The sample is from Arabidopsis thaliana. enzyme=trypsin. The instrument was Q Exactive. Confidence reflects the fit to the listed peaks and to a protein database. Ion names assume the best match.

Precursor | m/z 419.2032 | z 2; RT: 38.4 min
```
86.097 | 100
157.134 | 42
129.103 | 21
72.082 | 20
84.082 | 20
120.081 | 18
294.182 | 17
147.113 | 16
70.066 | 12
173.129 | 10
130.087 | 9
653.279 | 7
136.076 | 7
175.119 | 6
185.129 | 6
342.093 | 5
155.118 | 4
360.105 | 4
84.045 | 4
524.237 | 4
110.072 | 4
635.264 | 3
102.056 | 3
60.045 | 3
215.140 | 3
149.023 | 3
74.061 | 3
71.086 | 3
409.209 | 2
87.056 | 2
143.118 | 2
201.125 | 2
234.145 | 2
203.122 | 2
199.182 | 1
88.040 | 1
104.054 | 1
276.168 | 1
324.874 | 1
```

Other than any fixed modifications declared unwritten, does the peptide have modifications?
Modifications to report: none.

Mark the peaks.
147.113: y1 +K; 294.182: y2 +F; 409.209: y3 +D; 524.237: y4 +D; 653.279: y5 +E; 185.129: b2 +AL; 129.103: y1-H2O; 130.087: y1-NH3; 635.264: y5-H2O; 157.134: a2; 342.093: internal EDD-H2O; 360.105: internal EDD; 84.045: E-H2O immonium; 84.082: K-NH3 immonium; 86.097: L/I immonium; 88.040: D immonium; 102.056: E immonium; 120.081: F immonium

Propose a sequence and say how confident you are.
ALEDDFK
How sure: high, 99%
Next best: none

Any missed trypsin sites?
Missed cleavages: none.

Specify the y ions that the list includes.
y1, y2, y3, y4 and y5.

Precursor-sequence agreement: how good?
Referenced to the computed m/z of 419.2031, the error is +0.3 ppm.